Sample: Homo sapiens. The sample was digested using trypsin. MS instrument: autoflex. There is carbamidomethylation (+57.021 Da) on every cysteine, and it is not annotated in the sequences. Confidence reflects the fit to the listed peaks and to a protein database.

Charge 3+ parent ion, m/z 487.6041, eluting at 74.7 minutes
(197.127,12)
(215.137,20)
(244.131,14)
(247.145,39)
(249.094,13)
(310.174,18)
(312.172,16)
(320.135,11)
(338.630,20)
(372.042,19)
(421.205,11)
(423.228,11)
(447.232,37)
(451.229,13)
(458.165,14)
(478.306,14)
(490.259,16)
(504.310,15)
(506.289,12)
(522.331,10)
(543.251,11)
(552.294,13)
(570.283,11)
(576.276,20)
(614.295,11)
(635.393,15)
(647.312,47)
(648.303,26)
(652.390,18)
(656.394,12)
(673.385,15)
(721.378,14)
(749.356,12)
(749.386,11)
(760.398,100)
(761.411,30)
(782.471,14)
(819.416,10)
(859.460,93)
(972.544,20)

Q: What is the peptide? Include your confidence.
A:
#1 ELVFIVLAEHYK (prob. 0.99)

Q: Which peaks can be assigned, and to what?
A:
215.14 a2
247.15 int(VF)
310.17 y2
447.23 y3
451.23 int(LAEH)
576.28 y4
647.31 y5
760.40 y6
859.46 y7
972.54 y8

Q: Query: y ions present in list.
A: y2, y3, y4, y5, y6, y7 and y8.